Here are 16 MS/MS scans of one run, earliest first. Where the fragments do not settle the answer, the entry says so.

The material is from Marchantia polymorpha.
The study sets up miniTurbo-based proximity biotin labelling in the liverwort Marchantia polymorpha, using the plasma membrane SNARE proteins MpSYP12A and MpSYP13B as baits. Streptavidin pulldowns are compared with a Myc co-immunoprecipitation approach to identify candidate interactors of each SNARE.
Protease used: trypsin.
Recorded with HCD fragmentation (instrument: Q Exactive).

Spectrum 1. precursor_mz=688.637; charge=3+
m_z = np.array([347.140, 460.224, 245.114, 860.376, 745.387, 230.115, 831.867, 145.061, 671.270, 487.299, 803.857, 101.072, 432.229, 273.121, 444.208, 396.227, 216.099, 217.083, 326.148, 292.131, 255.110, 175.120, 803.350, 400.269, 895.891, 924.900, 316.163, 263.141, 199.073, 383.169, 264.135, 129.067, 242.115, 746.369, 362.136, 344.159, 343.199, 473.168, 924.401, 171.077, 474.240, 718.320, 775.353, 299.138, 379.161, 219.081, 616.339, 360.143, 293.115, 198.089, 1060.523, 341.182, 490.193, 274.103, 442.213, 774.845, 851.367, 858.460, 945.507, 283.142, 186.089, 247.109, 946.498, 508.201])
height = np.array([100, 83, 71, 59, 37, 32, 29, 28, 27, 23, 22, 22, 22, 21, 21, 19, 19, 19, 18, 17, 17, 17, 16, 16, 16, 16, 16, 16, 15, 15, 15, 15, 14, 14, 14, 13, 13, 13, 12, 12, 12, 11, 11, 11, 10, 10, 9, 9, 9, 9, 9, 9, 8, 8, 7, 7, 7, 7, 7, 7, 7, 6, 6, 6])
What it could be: {"SGAGAGGGGGGSDDDSIEESPKR picked at isotope +1": "near certain, 99%"}
Explained peaks: 175.120 (y1), 400.269 (y3), 487.299 (y4), 616.339 (y5), 745.387 (y6), 858.460 (y7), 945.507 (y8), 1060.523 (y9), 774.845 (y15++), 803.350 (y16++), 831.867 (y17++), 860.376 (y18++), 895.891 (y19++), 924.401 (y20++), 145.061 (b2), 216.099 (b3), 273.121 (b4), 344.159 (b5), 851.367 (y18-H2O++), 198.089 (b3-H2O), 255.110 (b4-H2O), 326.148 (b5-H2O), 383.169 (b6-H2O), 316.163 (a5), 186.089 (int. GAG), 775.353 (y15++ M+1), 803.857 (y16++ M+1), 924.900 (y20++ M+1)

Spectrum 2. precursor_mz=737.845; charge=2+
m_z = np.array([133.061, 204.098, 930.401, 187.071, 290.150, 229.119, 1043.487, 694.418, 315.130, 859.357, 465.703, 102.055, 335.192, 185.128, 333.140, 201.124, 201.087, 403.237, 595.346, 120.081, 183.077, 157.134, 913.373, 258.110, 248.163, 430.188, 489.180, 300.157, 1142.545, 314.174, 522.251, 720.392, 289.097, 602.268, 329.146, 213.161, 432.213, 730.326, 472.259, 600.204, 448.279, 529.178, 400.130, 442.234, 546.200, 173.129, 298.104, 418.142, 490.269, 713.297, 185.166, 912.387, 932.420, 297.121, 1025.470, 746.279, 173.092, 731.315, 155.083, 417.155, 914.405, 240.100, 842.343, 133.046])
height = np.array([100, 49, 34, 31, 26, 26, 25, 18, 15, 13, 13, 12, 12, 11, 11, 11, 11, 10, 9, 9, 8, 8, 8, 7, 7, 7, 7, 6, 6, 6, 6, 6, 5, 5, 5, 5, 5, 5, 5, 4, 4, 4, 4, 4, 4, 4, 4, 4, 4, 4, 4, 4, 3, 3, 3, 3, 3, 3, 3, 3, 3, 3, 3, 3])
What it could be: {"ALEQC[Carbamidomethyl]QEALVEAN": "near certain, 99%"}
Explained peaks: 133.061 (y1), 204.098 (y2), 333.140 (y3), 432.213 (y4), 185.128 (b2), 314.174 (b3), 442.234 (b4), 602.268 (b5), 730.326 (b6), 859.357 (b7), 930.401 (b8), 1043.487 (b9), 1142.545 (b10), 187.071 (y2-NH3), 315.130 (y3-H2O), 713.297 (b6-NH3), 842.343 (b7-NH3), 912.387 (b8-H2O), 913.373 (b8-NH3), 1025.470 (b9-H2O), 157.134 (a2), 173.092 (int. EA-CO), 183.077 (int. EA-H2O), 185.166 (int. LV-CO), 201.087 (int. EA), 201.124 (int. VE-CO), 213.161 (int. LV), 229.119 (int. VE), 240.100 (int. EQ-H2O), 258.110 (int. EQ), 289.097 (int. QC[Carbamidomethyl]), 300.157 (int. VEA), 329.146 (int. QEA), 400.130 (int. EQC[Carbamidomethyl]-H2O), 417.155 (int. QC[Carbamidomethyl]Q), 418.142 (int. EQC[Carbamidomethyl]), 489.180 (int. C[Carbamidomethyl]QEA), 546.200 (int. EQC[Carbamidomethyl]Q), 102.055 (Imm-E)

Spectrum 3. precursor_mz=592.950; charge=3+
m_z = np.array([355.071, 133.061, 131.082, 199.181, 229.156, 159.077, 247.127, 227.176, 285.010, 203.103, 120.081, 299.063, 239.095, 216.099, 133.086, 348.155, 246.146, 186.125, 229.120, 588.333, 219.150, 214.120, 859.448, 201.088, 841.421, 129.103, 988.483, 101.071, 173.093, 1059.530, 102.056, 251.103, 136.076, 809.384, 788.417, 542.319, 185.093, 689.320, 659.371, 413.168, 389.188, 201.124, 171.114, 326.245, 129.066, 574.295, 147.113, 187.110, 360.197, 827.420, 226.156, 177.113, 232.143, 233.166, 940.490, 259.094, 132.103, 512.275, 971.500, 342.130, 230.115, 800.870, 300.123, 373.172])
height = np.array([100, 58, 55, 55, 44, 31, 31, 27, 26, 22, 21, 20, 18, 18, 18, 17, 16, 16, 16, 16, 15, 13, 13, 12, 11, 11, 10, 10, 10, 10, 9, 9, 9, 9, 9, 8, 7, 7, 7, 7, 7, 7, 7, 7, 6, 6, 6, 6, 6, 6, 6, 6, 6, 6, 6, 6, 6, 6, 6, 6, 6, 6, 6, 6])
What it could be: {"SAGAEETAAEAEAPKSEK picked at isotope +1": "near certain, 99%"}
Explained peaks: 147.113 (y1), 246.146 (y4++), 588.333 (y5), 659.371 (y6), 788.417 (y7), 859.448 (y8), 988.483 (y9), 1059.530 (y10), 809.384 (y16++), 159.077 (b2), 216.099 (b3), 129.103 (y1-H2O), 173.093 (y3-H2O++), 800.870 (y16-NH3++), 131.082 (a2), 373.172 (int. ETAA), 102.056 (Imm-E)

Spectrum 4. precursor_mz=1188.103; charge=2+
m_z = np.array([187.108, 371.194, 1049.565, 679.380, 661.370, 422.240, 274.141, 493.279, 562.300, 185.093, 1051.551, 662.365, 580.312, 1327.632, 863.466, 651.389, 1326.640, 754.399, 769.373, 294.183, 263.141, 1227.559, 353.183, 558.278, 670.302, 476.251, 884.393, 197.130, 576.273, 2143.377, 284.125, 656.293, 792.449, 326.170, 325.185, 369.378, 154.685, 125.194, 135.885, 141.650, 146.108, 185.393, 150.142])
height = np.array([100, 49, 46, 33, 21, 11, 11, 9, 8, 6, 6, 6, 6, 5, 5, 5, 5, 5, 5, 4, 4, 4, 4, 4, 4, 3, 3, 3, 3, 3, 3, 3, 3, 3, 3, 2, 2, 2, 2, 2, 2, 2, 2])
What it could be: {"ITEVDPVTENEVPPVQASVPSPA": "very likely, 90%"}
Explained peaks: 187.108 (y2), 274.141 (y3), 371.194 (y4), 1049.565 (y11), 558.278 (b5), 754.399 (b7), 1326.640 (b12), 353.183 (y4-H2O), 197.130 (b2-H2O), 326.170 (b3-H2O), 185.093 (int. PS), 294.183 (int. VPP), 422.240 (int. PPVQ), 493.279 (int. PPVQA), 580.312 (int. PPVQAS), 670.302 (int. PVTENE), 1327.632 (b12 M+1)

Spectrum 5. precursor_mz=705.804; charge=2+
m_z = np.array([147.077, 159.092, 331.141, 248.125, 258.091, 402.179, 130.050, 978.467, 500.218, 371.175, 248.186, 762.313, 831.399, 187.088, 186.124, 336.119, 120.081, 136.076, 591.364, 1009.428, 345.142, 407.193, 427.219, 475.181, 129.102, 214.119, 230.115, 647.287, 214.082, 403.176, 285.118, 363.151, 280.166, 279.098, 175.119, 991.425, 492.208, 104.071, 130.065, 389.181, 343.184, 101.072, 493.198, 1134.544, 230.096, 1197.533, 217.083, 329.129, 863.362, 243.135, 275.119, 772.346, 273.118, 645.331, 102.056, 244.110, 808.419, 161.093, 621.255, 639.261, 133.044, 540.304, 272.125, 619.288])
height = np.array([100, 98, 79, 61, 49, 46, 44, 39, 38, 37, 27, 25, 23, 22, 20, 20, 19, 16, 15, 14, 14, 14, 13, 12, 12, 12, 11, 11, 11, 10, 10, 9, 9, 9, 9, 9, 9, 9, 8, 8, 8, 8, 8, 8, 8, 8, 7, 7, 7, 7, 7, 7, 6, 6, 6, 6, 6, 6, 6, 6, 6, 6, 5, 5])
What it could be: {"SGWAPC[Carbamidomethyl]IEFDTQ": "near certain, 99%"}
Explained peaks: 147.077 (y1), 248.125 (y2), 363.151 (y3), 639.261 (y5), 1009.428 (y8), 331.141 (b3), 402.179 (b4), 772.346 (b7), 130.050 (y1-NH3), 230.115 (y2-H2O), 345.142 (y3-H2O), 492.208 (y4-H2O), 493.198 (y4-NH3), 621.255 (y5-H2O), 991.425 (y8-H2O), 217.083 (int. DT), 230.096 (int. PC[Carbamidomethyl]-CO), 243.135 (int. IE), 244.110 (int. GW), 258.091 (int. PC[Carbamidomethyl]), 329.129 (int. APC[Carbamidomethyl]), 371.175 (int. PC[Carbamidomethyl]I), 500.218 (int. PC[Carbamidomethyl]IE), 647.287 (int. PC[Carbamidomethyl]IEF), 762.313 (int. PC[Carbamidomethyl]IEFD), 101.072 (Imm-Q), 102.056 (Imm-E), 120.081 (Imm-F), 133.044 (Imm-C(cam)), 159.092 (Imm-W)

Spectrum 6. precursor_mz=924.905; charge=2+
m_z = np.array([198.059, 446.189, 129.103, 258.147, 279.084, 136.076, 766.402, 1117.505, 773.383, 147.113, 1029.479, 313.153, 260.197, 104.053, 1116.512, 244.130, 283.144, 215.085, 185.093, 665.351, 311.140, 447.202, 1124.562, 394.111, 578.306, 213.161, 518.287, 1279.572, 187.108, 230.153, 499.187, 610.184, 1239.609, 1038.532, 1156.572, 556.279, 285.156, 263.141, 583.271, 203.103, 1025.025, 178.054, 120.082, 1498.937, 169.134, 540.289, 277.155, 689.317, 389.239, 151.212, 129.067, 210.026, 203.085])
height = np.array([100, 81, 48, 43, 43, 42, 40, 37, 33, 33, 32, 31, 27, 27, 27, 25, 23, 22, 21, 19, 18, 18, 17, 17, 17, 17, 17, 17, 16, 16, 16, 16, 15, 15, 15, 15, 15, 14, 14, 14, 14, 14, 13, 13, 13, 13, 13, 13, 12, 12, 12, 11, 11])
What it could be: {"M[Oxidation]MDTDNSGTITFEELK picked at isotope +1": "toss-up, 50%", "M[Oxidation]MDTDN[Deamidated]SGTITFEELK": "long shot, 30%", "MM[Oxidation]DTDNSGTITFEELK picked at isotope +1": "long shot, 15%"}
Explained peaks under the best match: 147.113 (y1), 260.197 (y2), 389.239 (y3), 518.287 (y4), 665.351 (y5), 766.402 (y6), 279.084 (b2), 394.111 (b3), 610.184 (b5), 129.103 (y1-H2O), 215.085 (b2-CH4SO), 104.053 (Imm-M), 120.082 (Imm-F)

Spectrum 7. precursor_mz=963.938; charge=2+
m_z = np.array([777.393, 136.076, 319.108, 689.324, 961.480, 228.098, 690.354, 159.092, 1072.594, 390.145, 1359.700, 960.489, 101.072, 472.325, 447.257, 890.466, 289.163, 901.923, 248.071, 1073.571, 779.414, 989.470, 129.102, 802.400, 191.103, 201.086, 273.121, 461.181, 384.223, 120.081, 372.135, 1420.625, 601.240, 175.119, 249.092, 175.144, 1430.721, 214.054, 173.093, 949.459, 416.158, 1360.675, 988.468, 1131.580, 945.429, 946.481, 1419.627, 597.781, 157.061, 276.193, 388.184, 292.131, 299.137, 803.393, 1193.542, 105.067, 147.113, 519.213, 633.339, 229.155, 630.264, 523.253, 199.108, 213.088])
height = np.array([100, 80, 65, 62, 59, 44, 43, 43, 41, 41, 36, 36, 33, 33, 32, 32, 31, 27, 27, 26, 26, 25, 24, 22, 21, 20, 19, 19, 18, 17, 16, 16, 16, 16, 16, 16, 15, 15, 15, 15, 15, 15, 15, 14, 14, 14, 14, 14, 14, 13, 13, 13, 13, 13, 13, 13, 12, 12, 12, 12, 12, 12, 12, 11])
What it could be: {"GSQLDM[Oxidation]NNTFLGLDDNR picked at isotope +1": "likely, 80%"}
Explained peaks: 175.119 (y1), 289.163 (y2), 519.213 (y4), 689.324 (y6), 802.400 (y7), 949.459 (y8), 273.121 (b3), 630.264 (b6-H2O), 101.072 (Imm-Q), 120.081 (Imm-F)

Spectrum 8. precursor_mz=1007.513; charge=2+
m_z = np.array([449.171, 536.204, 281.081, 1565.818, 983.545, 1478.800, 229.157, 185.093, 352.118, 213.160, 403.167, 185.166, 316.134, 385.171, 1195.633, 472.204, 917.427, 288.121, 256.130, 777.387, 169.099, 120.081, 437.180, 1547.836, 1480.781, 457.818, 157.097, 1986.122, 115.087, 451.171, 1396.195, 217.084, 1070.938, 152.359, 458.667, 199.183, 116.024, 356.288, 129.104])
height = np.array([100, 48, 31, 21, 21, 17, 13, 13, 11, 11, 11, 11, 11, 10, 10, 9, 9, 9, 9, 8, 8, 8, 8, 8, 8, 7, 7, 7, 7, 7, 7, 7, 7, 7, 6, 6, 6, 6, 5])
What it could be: {"IVLVSAREDPDLAVSPAM[Oxidation]D": "very likely, 90%"}
Explained peaks: 281.081 (y2), 352.118 (y3), 449.171 (y4), 536.204 (y5), 213.160 (b2), 983.545 (b9), 1195.633 (b11), 217.084 (y2-CH4SO), 288.121 (y3-CH4SO), 385.171 (y4-CH4SO), 472.204 (y5-CH4SO), 1547.836 (b15-H2O), 185.166 (a2), 157.097 (int. SP-CO), 169.099 (int. PA), 185.093 (int. SP), 256.130 (int. SPA), 316.134 (int. PAM[Oxidation]), 403.167 (int. SPAM[Oxidation])

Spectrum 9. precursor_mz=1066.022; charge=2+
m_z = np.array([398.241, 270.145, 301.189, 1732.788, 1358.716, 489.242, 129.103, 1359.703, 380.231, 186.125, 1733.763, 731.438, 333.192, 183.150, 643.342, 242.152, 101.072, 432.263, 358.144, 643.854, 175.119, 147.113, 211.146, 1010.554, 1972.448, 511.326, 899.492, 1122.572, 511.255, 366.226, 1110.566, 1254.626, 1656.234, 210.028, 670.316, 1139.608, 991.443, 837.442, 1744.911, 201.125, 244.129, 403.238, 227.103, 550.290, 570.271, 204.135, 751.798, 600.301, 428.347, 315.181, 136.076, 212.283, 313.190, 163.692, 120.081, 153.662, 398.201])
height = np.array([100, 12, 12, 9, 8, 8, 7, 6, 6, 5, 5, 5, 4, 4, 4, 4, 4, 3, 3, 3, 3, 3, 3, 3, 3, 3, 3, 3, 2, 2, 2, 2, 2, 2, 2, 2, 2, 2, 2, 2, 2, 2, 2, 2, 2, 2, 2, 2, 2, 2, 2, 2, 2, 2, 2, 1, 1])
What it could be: {"GKFVDDDVDEANTGGVIPPGK picked at isotope +1": "near certain, 99%"}
Explained peaks: 147.113 (y1), 204.135 (y2), 301.189 (y3), 398.241 (y4), 511.326 (y5), 1010.554 (y11), 1139.608 (y12), 1254.626 (y13), 186.125 (b2), 333.192 (b3), 432.263 (b4), 991.443 (b9), 1732.788 (b17), 129.103 (y1-H2O), 380.231 (y4-H2O), 1122.572 (y12-NH3), 315.181 (b3-H2O), 183.150 (int. IP-CO), 211.146 (int. IP), 120.081 (Imm-F)

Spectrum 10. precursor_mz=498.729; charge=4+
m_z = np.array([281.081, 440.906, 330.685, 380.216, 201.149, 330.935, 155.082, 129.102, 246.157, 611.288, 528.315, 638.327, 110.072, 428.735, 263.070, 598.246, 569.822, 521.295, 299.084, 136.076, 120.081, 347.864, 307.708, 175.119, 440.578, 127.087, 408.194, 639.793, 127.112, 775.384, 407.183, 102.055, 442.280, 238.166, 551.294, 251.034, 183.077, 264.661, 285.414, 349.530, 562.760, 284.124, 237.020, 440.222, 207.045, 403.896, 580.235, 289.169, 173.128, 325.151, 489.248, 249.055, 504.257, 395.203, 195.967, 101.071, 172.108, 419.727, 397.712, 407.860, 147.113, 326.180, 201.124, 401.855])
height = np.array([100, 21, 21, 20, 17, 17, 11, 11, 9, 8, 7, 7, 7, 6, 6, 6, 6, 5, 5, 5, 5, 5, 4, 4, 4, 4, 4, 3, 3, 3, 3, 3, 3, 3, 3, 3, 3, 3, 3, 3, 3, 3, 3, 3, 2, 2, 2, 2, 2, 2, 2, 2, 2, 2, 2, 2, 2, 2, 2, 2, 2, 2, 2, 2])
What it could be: {"EAKDDGPGPGEYHSGVGYR picked at isotope +1": "very likely, 90%"}
Explained peaks: 175.119 (y1), 395.203 (y3), 551.294 (y5), 638.327 (y6), 775.384 (y7), 562.760 (y10++), 611.288 (y11++), 407.860 (y11+++), 639.793 (y12++), 183.077 (b2-H2O), 598.246 (b6-H2O), 102.055 (a1), 110.072 (Imm-H), 136.076 (Imm-Y), 408.194 (y11+++ M+1)

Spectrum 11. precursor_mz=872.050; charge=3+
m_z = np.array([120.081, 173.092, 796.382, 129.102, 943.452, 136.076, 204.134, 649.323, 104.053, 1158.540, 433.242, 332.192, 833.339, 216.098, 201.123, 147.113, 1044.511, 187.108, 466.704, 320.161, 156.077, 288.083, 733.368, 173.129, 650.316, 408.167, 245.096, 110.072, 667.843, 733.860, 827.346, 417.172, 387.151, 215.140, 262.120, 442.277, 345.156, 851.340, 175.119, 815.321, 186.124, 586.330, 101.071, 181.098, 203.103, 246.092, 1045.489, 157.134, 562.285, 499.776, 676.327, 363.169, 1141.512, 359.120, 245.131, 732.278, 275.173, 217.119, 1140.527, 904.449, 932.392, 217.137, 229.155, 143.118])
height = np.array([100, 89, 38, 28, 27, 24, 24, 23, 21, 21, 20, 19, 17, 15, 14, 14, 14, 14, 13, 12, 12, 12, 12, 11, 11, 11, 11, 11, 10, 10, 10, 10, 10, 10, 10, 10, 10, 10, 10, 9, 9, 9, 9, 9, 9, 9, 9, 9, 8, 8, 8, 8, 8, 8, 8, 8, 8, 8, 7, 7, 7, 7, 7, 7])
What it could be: {"M[Oxidation]PSDTTTTVGDDAFNTFFSETGAGK picked at isotope +1": "near certain, 99%"}
Explained peaks: 147.113 (y1), 204.134 (y2), 275.173 (y3), 332.192 (y4), 433.242 (y5), 562.285 (y6), 649.323 (y7), 796.382 (y8), 943.452 (y9), 1044.511 (y10), 1158.540 (y11), 1141.512 (y22++), 245.096 (b2), 851.340 (b8), 129.102 (y1-H2O), 186.124 (y2-H2O), 187.108 (y2-NH3), 1140.527 (y11-H2O), 181.098 (b2-CH4SO), 732.278 (b7-H2O), 833.339 (b8-H2O), 932.392 (b9-H2O), 173.129 (int. TV-CO), 201.123 (int. TV), 203.103 (int. TT), 216.098 (int. NT), 262.120 (int. FN), 288.083 (int. GDD), 345.156 (int. FNT-H2O), 359.120 (int. GDDA), 363.169 (int. FNT), 387.151 (int. VGDD), 104.053 (Imm-M), 120.081 (Imm-F)

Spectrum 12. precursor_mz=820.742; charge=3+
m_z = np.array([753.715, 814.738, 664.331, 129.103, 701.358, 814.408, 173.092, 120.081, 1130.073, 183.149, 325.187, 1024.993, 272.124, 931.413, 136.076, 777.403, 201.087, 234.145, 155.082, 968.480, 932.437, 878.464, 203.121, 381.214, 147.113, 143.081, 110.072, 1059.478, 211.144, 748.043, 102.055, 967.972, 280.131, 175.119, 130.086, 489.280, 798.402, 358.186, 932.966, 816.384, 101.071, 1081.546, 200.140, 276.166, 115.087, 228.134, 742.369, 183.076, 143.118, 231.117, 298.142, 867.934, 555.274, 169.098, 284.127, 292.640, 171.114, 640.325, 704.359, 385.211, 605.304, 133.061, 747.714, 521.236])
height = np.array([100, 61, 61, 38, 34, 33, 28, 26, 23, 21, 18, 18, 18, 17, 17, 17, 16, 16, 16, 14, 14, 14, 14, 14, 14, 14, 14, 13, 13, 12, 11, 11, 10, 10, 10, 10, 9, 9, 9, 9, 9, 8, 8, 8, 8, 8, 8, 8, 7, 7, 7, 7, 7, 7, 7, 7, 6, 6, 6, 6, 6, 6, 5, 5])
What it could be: {"EAPLNAEQREEGEKTIPGEFSK picked at isotope +1": "near certain, 99%"}
Explained peaks: 147.113 (y1), 234.145 (y2), 381.214 (y3), 664.331 (y6), 777.403 (y7), 878.464 (y8), 867.934 (y15++), 967.972 (y17++), 1024.993 (y18++), 1081.546 (y19++), 1130.073 (y20++), 753.715 (y20+++), 201.087 (b2), 298.142 (b3), 129.103 (y1-H2O), 130.086 (y1-NH3), 183.076 (b2-H2O), 280.131 (b3-H2O), 102.055 (a1), 173.092 (a2), 814.408 (precursor-H2O+++), 814.738 (precursor-NH3+++), 155.082 (int. PG), 169.098 (int. AP), 183.149 (int. PL-CO), 200.140 (int. LN-CO), 211.144 (int. PL), 228.134 (int. LN), 284.127 (int. PGE), 325.187 (int. PLN), 101.071 (Imm-Q), 120.081 (Imm-F), 968.480 (y17++ M+1)

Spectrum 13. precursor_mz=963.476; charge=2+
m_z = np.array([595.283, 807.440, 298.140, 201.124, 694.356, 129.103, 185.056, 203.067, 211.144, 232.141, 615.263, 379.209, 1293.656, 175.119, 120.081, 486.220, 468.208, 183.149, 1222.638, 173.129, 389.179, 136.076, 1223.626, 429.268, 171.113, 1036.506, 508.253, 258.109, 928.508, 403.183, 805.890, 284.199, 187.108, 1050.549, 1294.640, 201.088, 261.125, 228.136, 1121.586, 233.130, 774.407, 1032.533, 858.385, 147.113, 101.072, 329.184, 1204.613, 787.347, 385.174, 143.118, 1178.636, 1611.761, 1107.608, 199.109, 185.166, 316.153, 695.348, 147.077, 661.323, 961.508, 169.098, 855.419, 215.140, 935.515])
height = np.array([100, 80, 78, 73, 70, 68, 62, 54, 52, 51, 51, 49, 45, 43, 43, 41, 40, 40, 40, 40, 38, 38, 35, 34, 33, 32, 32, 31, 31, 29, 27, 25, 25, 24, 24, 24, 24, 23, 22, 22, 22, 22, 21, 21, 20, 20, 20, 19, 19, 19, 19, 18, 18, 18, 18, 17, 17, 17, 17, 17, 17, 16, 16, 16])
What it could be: {"AEGVEFGSFDILSNDAVR": "likely, 75%"}
Explained peaks: 175.119 (y1), 661.323 (y6), 774.407 (y7), 1293.656 (y12), 201.088 (b2), 258.109 (b3), 486.220 (b5), 468.208 (b5-H2O), 120.081 (Imm-F)

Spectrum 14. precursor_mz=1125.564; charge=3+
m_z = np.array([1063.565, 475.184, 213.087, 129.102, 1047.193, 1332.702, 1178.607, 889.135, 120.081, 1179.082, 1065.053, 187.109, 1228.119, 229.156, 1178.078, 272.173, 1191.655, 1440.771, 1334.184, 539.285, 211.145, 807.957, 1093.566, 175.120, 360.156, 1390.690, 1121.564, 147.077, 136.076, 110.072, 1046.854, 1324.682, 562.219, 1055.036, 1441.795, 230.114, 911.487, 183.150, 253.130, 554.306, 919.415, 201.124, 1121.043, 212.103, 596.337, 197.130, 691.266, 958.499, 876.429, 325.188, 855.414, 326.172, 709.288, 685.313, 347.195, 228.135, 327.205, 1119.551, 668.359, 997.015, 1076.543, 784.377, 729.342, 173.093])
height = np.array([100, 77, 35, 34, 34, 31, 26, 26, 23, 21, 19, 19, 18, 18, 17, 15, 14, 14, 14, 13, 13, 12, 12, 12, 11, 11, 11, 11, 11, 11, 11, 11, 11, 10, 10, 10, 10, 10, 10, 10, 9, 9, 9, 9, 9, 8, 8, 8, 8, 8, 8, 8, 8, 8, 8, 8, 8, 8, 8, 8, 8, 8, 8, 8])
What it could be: {"FSPDFDPLVNDPNGNEPNIVKPANLNPANPR picked at isotope +2": "toss-up, 40%", "FSPDFDPLVNDPNGN[Deamidated]EPNIVKPANLNPANPR picked at isotope +1": "long shot, 25%", "FSPDFDPLVNDPN[Deamidated]GNEPNIVKPANLNPANPR picked at isotope +1": "long shot, 20%"}
Explained peaks under the best match: 175.120 (y1), 272.173 (y2), 554.306 (y5), 668.359 (y6), 1063.565 (y10), 1191.655 (y11), 596.337 (y11++), 807.957 (y15++), 1178.078 (y22++), 1332.702 (y25++), 709.288 (b6), 919.415 (b8), 1055.036 (y20-NH3++), 691.266 (b6-H2O), 325.188 (int. PNI), 326.172 (int. DPL), 327.205 (int. LVN), 360.156 (int. PDF), 475.184 (int. PDFD), 539.285 (int. PLVND), 120.081 (Imm-F)

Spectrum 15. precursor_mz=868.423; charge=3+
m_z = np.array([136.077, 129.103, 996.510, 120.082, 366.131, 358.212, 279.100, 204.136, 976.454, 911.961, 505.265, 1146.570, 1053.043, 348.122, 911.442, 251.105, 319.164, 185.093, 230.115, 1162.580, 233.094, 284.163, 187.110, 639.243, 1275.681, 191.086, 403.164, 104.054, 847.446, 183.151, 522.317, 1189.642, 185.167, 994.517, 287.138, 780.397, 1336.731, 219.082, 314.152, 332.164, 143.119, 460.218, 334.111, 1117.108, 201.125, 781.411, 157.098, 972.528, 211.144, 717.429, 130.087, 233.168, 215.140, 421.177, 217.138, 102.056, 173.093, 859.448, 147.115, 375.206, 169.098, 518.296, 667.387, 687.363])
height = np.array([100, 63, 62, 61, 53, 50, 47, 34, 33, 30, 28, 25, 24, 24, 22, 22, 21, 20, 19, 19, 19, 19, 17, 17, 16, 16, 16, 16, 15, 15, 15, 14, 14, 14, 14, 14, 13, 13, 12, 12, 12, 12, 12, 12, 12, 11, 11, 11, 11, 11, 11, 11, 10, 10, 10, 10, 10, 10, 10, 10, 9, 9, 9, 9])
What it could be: {"YDSMLGIFDADVKAVGDDAISVDGK picked at isotope +2": "near certain, 99%"}
Explained peaks: 147.115 (y1), 204.136 (y2), 319.164 (y3), 505.265 (y5), 460.218 (y9++), 976.454 (y10), 1146.570 (y12), 687.363 (y14++), 780.397 (y16++), 911.442 (y18++), 996.510 (y20++), 1053.043 (y21++), 279.100 (b2), 366.131 (b3), 129.103 (y1-H2O), 130.087 (y1-NH3), 187.110 (y2-NH3), 348.122 (b3-H2O), 251.105 (a2), 157.098 (int. VG), 191.086 (int. SM-CO), 201.125 (int. IS), 219.082 (int. SM), 314.152 (int. SML-H2O), 332.164 (int. SML), 334.111 (int. DSM), 104.054 (Imm-M), 120.082 (Imm-F), 136.077 (Imm-Y)

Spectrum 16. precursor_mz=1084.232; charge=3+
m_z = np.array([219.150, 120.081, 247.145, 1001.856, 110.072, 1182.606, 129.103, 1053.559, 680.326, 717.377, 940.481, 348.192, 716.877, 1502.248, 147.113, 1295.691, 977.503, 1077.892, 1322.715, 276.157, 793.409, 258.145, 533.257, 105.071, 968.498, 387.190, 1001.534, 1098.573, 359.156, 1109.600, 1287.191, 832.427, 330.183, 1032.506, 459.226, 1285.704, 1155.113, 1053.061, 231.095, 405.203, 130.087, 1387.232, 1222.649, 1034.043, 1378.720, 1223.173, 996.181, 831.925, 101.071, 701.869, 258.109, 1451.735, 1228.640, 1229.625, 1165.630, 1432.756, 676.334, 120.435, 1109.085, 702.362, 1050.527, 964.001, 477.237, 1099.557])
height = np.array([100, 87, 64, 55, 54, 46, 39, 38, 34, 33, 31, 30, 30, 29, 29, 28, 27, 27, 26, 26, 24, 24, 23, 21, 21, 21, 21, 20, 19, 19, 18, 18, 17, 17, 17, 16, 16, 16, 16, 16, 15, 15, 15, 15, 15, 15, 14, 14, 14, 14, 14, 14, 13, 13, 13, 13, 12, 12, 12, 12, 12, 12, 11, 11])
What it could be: {"VFTEQAENLLKEAITEHIELFLFQEEK picked at isotope +2": "near certain, 99%"}
Explained peaks: 147.113 (y1), 276.157 (y2), 405.203 (y3), 533.257 (y4), 680.326 (y5), 793.409 (y6), 940.481 (y7), 1053.559 (y8), 1182.606 (y9), 1295.691 (y10), 1432.756 (y11), 716.877 (y11++), 831.925 (y13++), 1109.085 (y18++), 1165.630 (y19++), 1222.649 (y20++), 1287.191 (y21++), 1322.715 (y22++), 247.145 (b2), 348.192 (b3), 477.237 (b4), 676.334 (b6), 1032.506 (b9), 701.869 (b12++), 977.503 (b17++), 1034.043 (b18++), 1098.573 (b19++), 1155.113 (b20++), 1228.640 (b21++), 129.103 (y1-H2O), 130.087 (y1-NH3), 258.145 (y2-H2O), 387.190 (y3-H2O), 330.183 (b3-H2O), 459.226 (b4-H2O), 968.498 (b17-H2O++), 219.150 (a2), 1077.892 (precursor-NH3+++), 258.109 (int. EQ), 359.156 (int. TEQ), 101.071 (Imm-Q), 110.072 (Imm-H), 120.081 (Imm-F), 717.377 (y11++ M+1), 832.427 (y13++ M+1)